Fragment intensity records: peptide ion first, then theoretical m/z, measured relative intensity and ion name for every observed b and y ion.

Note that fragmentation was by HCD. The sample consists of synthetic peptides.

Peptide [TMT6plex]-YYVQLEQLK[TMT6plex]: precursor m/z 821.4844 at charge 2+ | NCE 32
376.276 919 y1
393.234 999 b1
489.360 450 y2
556.297 979 b2
617.418 559 y3
655.365 769 b3
746.461 549 y4
783.424 799 b4
859.545 519 y5
896.508 400 b5
987.604 529 y6
1025.551 470 b6
1086.672 390 y7
1153.609 360 b7
1249.735 430 y8
1266.693 210 b8

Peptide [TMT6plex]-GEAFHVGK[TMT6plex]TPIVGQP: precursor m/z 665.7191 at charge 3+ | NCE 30
116.071 652 y1
386.203 999 b5²⁺
416.234 43 b2
435.737 348 b6²⁺
464.248 87 b7²⁺
487.271 87 b3
610.356 87 y6
634.340 478 b4
642.877 348 b8²⁺
693.401 521 b9²⁺
771.399 217 b5
798.469 391 b11²⁺
848.003 348 b12²⁺
870.467 43 b6
876.514 434 b13²⁺
940.543 478 b14²⁺
1125.683 87 y9

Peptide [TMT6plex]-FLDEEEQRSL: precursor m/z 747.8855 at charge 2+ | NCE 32
132.102 30 y1
219.134 100 y2
375.235 50 y3
377.239 310 b1
490.323 240 b2
503.294 669 y4
605.350 969 b3
632.336 230 y5
638.822 549 b8²⁺
682.338 130 b9²⁺
734.392 410 b4
761.379 250 y6
863.435 659 b5
890.421 999 y7
992.477 839 b6
1005.448 330 y8
1118.532 450 y9
1120.536 180 b7

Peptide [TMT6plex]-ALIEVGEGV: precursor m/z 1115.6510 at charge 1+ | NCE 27
301.207 150 b1
414.291 360 b2
460.240 20 y5
527.375 579 b3
589.283 20 y6
656.418 979 b4
702.367 10 y7
755.486 999 b5
812.508 280 b6
815.451 20 y8
941.551 609 b7
998.572 190 b8

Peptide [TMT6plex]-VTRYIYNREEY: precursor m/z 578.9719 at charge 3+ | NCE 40
182.081 696 y1
293.697 893 b3²⁺
329.239 696 b1
375.229 272 b4²⁺
430.286 379 b2
431.771 424 b5²⁺
513.303 515 b6²⁺
570.324 620 b7²⁺
596.267 136 y4
703.839 61 y10²⁺
710.310 999 y5
873.374 818 y6
986.458 454 y7
1139.641 61 b7
1149.521 227 y8

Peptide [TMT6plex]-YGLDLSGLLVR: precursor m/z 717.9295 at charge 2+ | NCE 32
175.119 529 y1
387.271 30 y3
393.234 290 b1
450.255 120 b2
557.377 50 y5
563.339 120 b3
644.409 90 y6
678.366 959 b4
757.493 999 y7
791.450 90 b5
872.520 160 y8
878.482 80 b6
935.504 340 b7
985.604 80 y9
1042.625 400 y10
1048.588 400 b8
1161.672 450 b9
1260.740 230 b10

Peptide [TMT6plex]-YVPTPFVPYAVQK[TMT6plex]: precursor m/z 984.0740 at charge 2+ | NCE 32
376.276 150 y1
393.234 599 b1
467.782 30 y6²⁺
492.302 999 b2
504.334 170 y2
517.316 10 y7²⁺
589.355 20 b3
603.403 100 y3
639.376 30 y9²⁺
674.440 80 y4
690.402 200 b4
738.427 20 y11²⁺
787.961 30 y12²⁺
837.503 20 y5
934.556 789 y6
1033.592 280 b7
1180.693 20 y8
1277.745 250 y9
1293.708 20 b9
1364.745 20 b10
1378.793 40 y10
1463.814 30 b11
1475.846 519 y11
1574.914 50 y12
1591.872 20 b12

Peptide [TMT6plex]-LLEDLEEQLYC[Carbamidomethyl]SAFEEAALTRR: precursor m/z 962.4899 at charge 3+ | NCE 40
175.119 380 y1
273.180 20 y4²⁺
308.698 20 y5²⁺
331.220 40 y2
343.254 659 b1
344.217 110 y6²⁺
408.738 90 y7²⁺
432.268 20 y3
456.338 180 b2
545.352 20 y4
546.793 40 y9²⁺
582.312 30 y10²⁺
585.381 210 b3
625.828 50 y11²⁺
687.426 80 y6
700.408 999 b4
705.843 40 y12²⁺
787.375 60 y13²⁺
813.492 579 b5
816.469 50 y7
843.917 60 y14²⁺
907.946 50 y15²⁺
942.535 719 b6
945.511 40 y8
972.468 70 y16²⁺
1036.989 20 y17²⁺
1071.577 559 b7
1092.580 70 y9
1093.531 230 y18²⁺
1151.044 30 y19²⁺
1163.617 50 y10
1199.636 420 b8
1250.649 50 y11
1272.108 70 y21²⁺
1312.720 110 b9
1410.679 40 y12
1475.783 30 b10

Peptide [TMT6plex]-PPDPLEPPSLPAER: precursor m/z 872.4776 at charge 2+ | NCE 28
175.119 90 y1
327.223 10 b1
472.251 40 y4
539.303 999 b3
749.440 20 b5
866.473 350 y8
878.482 240 b6
995.516 10 y9
1205.652 420 y11
1272.704 20 b10
1417.732 30 y13
1569.836 10 b13

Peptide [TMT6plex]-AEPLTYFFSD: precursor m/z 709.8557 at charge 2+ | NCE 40
134.045 100 y1
221.077 300 y2
301.207 240 b1
368.145 30 y3
430.250 999 b2
527.303 240 b3
640.387 420 b4
741.434 729 b5
904.498 300 b6
1051.566 50 b7

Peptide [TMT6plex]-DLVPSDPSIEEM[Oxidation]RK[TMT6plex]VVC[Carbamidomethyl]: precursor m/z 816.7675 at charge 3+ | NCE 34
179.048 116 y1
278.117 46 y2
345.197 639 b1
445.776 70 y5²⁺
458.281 848 b2
519.294 46 y6²⁺
557.350 999 b3
583.815 23 y7²⁺
654.402 23 b4
734.443 35 y4
741.434 35 b5
796.921 256 y11²⁺
856.461 523 b6
946.476 46 y14²⁺
1040.546 23 b8

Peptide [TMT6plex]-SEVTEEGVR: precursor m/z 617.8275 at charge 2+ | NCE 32
175.119 509 y1
317.202 140 b1
331.209 609 y3
446.245 270 b2
460.251 579 y4
545.313 250 b3
646.361 220 b4
775.404 879 b5
789.410 300 y7
904.446 999 b6
918.453 260 y8
961.468 819 b7
1060.536 509 b8

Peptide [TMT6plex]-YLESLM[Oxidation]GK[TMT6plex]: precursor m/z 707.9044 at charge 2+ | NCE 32
376.276 200 y1
393.234 999 b1
433.297 579 y2
506.318 609 b2
580.333 160 y3
635.360 869 b3
693.417 100 y4
722.392 500 b4
780.449 260 y5
835.476 450 b5
909.491 220 y6
982.512 120 b6
1022.575 230 y7
1039.533 60 b7